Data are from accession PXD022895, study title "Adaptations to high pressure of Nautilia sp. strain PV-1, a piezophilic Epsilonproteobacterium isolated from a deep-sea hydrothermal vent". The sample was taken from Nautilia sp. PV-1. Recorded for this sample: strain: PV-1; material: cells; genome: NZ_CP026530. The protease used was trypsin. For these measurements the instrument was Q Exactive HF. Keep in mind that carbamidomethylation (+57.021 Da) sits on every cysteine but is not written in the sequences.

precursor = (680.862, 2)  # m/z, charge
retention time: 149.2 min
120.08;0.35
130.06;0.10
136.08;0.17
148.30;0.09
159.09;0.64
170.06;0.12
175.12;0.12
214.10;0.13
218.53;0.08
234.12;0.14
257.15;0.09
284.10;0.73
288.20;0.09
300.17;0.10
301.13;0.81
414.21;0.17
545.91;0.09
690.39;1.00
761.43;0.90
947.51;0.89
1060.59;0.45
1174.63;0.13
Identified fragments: no ion series assigned
Proposed peptides: unassigned